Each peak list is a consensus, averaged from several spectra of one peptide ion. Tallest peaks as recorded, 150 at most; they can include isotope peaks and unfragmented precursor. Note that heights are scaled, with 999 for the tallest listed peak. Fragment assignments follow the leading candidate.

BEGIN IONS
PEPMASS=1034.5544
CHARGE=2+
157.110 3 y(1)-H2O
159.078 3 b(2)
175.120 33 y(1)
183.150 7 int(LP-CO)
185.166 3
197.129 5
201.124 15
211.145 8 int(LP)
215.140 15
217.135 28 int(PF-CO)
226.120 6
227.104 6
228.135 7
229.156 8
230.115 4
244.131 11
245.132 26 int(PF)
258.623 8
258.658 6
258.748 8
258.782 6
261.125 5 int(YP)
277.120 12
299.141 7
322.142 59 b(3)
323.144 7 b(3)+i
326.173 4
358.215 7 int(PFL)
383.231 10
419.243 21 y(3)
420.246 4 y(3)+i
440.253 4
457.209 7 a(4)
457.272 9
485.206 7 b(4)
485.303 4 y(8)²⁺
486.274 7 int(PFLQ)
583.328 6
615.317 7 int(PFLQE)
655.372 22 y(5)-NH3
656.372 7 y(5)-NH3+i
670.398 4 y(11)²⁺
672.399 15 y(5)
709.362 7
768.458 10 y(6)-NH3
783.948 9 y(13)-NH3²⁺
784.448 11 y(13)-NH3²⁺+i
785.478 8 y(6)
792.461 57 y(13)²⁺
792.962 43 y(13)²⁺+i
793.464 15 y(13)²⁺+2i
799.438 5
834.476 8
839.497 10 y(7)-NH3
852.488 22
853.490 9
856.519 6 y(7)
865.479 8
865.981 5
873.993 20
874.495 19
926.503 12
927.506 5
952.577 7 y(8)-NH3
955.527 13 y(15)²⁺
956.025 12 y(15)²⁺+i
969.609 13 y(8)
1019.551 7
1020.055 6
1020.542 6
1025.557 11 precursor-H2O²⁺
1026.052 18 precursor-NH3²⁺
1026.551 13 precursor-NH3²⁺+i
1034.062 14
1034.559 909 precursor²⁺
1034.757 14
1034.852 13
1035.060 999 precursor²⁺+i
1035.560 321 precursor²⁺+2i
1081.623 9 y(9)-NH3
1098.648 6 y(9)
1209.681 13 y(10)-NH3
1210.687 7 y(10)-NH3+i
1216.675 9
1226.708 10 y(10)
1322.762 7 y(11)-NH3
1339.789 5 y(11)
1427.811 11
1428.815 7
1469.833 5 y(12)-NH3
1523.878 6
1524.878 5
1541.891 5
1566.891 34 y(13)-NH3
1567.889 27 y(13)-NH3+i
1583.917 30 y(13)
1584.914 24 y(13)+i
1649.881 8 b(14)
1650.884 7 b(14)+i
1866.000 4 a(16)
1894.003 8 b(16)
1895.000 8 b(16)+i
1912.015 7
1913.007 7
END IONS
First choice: SAYYPFLQELALPRPFR (near certain)
Modified residues: none | Molecular formula: C100H146N24O24 | Intensity explained: 88% | Residues whose order the peaks leave open: S1-A2, P5-F6, P13-R14, P15-F16

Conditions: The sample material stems from Escherichia coli. Peptides were fragmented with HCD.